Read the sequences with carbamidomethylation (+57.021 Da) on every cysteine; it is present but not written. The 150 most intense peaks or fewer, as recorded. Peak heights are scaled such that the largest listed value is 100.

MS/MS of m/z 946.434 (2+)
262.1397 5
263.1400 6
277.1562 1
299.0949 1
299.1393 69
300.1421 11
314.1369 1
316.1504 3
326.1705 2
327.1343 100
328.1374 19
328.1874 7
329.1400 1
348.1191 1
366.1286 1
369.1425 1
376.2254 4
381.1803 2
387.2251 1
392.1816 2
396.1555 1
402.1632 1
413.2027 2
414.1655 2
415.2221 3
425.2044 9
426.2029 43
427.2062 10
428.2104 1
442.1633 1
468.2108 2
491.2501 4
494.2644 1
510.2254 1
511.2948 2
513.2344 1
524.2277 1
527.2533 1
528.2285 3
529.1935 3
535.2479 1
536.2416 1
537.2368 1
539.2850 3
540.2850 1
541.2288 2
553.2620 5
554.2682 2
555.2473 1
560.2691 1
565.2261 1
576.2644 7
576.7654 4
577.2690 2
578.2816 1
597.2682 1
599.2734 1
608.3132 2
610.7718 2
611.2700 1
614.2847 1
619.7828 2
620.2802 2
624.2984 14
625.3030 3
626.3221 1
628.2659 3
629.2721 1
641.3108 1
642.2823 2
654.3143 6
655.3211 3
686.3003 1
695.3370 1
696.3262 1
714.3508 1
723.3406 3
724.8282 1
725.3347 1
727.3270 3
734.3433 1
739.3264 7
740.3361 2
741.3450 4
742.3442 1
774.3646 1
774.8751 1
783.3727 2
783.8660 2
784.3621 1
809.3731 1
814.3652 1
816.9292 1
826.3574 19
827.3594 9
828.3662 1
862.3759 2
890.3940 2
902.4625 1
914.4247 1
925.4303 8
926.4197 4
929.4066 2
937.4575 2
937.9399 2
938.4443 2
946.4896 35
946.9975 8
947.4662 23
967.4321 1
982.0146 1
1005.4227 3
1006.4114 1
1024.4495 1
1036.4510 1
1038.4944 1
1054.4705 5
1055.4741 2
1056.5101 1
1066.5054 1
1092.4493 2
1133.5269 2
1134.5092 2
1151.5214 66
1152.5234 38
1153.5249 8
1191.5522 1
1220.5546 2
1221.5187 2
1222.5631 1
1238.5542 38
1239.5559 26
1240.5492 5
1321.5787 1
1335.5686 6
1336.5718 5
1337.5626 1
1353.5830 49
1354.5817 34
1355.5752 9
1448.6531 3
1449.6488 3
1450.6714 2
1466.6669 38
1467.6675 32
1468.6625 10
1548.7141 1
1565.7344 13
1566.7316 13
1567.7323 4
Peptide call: YYVLDSPEVSDAQYDK
Chance of being right: 99%
Elemental formula: C85H122N18O31 | Calculated monoisotopic mass: 1890.8523 Da | Share of listed intensity explained: 84% | Protein's organism: Myxococcus xanthus
Explained peaks: 262.14 -> y2, 263.14 -> int(YV), 299.14 -> a2, 300.14 -> a2 13C, 314.14 -> int(SPE), 316.15 -> int(LDS), 326.17 -> int(PEV), 327.13 -> b2, 328.14 -> b2 13C, 328.19 -> int(VLD), 329.14 -> b2 13C2, 376.23 -> int(YVL), 402.16 -> int(SDAQ), 413.20 -> int(LDSP), 415.22 -> int(VLDS), 425.20 -> y3, 426.20 -> b3, 427.21 -> b3 13C, 428.21 -> b3 13C2, 491.25 -> int(YVLD), 511.29 -> a4, 528.23 -> int(PEVSD), 535.25 -> y4-H2O, 539.29 -> b4, 540.29 -> b4 13C, 553.26 -> y4, 554.27 -> y4 13C, 576.26 -> y10²⁺, 576.77 -> y10²⁺ 13C, 577.27 -> y10²⁺ 13C2, 610.77 -> y11-H2O²⁺, 611.27 -> y11-H2O²⁺ 13C, 619.78 -> y11²⁺, 620.28 -> y11²⁺ 13C, 624.30 -> y5, 625.30 -> y5 13C, 626.32 -> a5, 654.31 -> b5, 655.32 -> b5 13C, 723.34 -> b6-H2O, 724.83 -> y13-H2O²⁺, 725.33 -> y13-H2O²⁺ 13C, 739.33 -> y6, 740.34 -> y6 13C, 741.35 -> b6, 742.34 -> b6 13C, 774.36 -> y14-H2O²⁺, 783.37 -> y14²⁺, 826.36 -> y7, 827.36 -> y7 13C, 828.37 -> y7 13C2, 925.43 -> y8, 1036.45 -> y9-H2O, 1054.47 -> y9, 1055.47 -> y9 13C, 1066.51 -> b9, 1151.52 -> y10, 1152.52 -> y10 13C, 1153.52 -> y10 13C2, 1220.55 -> y11-H2O, 1221.52 -> y11-NH3, 1238.55 -> y11, 1239.56 -> y11 13C, 1240.55 -> y11 13C2, 1335.57 -> y12-H2O, 1336.57 -> y12-H2O 13C, 1353.58 -> y12, 1354.58 -> y12 13C, 1355.58 -> y12 13C2, 1448.65 -> y13-H2O, 1449.65 -> y13-H2O 13C, 1466.67 -> y13, 1467.67 -> y13 13C, 1468.66 -> y13 13C2, 1548.71 -> y14-NH3, 1565.73 -> y14, 1566.73 -> y14 13C, 1567.73 -> y14 13C2

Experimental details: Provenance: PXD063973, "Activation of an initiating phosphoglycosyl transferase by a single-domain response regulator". Sample: Myxococcus xanthus DK 1622. Experimental condition: strain: DK1622 background; material: cells. The enzyme used for digestion was trypsin. Precursors were fragmented using HCD; instrument: Orbitrap Exploris 480.